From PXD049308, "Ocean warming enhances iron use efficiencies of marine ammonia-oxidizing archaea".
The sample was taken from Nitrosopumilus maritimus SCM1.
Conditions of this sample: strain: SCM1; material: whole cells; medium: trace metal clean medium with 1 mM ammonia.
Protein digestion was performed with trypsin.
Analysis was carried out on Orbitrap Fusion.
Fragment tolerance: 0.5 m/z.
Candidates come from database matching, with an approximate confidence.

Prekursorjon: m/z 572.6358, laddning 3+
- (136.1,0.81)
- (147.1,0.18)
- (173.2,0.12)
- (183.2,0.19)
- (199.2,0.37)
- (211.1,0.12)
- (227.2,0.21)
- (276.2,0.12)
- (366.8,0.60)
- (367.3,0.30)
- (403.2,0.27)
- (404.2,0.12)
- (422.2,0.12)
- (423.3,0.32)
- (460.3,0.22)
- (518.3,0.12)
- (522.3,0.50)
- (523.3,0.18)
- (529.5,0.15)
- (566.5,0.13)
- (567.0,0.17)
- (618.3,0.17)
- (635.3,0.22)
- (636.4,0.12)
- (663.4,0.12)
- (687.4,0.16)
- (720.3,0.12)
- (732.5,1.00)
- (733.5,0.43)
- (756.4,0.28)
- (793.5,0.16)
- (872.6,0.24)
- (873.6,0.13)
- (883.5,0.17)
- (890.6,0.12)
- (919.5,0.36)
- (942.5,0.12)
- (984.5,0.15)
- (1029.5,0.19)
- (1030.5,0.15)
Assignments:
136.1	immonium Y
147.1	y1
276.2	y2
366.8	y6 2+
423.3	y3
522.3	y4
523.3	y4 13C
567.0	prec-H2O 3+
618.3	y5-NH3
635.3	y5
636.4	y5 13C
663.4	b5
732.5	y6
733.5	y6 13C
883.5	b7
890.6	y8
984.5	b8
Candidate: IKEEYYGTPIVFEK (confidence 99%)
PTMs: none; Formula: C82H122N16O24; Monoisotopic mass: 1714.8818 Da; Intensity explained: 55%; Bonds covered: 9 of 13; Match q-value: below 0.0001; From protein: UDP-N-acetylglucosamine 2-epimerase domain-containing protein (Nmar_0139, A9A1R8); Protein's organism: Nitrosopumilus maritimus